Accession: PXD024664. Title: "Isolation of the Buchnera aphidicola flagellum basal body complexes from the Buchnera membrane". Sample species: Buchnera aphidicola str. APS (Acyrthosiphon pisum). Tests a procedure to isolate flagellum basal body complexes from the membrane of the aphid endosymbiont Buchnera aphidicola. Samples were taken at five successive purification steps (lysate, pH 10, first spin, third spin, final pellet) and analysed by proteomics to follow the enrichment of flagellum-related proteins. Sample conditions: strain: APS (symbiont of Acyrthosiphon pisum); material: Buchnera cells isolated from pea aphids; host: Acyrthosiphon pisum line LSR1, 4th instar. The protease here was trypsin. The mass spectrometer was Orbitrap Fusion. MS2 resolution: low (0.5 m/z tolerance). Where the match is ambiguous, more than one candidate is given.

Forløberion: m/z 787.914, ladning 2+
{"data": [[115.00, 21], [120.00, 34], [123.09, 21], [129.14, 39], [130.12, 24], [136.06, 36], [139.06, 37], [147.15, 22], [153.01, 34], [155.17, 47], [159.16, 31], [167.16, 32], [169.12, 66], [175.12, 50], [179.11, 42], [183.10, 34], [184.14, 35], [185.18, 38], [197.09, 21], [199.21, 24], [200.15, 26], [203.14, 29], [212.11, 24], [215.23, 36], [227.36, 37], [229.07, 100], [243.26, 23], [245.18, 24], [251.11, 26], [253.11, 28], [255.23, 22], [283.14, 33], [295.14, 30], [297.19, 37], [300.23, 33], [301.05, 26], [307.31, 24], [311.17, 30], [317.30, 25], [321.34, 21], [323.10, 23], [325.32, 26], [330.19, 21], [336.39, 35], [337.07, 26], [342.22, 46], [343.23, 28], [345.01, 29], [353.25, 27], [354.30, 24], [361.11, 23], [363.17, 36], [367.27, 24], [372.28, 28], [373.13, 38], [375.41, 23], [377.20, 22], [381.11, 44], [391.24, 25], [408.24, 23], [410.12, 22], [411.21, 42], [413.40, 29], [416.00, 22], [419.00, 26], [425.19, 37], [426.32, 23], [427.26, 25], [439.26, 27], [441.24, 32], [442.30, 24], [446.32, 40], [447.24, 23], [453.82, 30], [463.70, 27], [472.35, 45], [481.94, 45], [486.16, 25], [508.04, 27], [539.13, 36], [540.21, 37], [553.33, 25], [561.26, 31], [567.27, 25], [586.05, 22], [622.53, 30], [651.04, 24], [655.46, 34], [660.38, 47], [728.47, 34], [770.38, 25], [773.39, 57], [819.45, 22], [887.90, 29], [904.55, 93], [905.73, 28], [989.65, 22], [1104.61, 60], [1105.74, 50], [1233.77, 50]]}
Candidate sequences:
1) NNLESIMIVDSAIR: 0.99
Modifications: none; Formula: C66H115N19O23S; Monoisotopic mass: 1573.8134 Da; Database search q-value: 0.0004; Source protein: Anthranilate synthase component 1 (trpE, Q44695); Location: 47-60; Neutral mass: 1573.813 Da
Matched peaks:
175.12 → y1
446.32 → y4
561.26 → y5
660.38 → y6
773.39 → y7
904.55 → y8
1104.61 → y10
1233.77 → y11
229.07 → b2
342.22 → b3
212.11 → b2-17
540.21 → b5-18
905.73 → y8 iso1
1105.74 → y10 iso1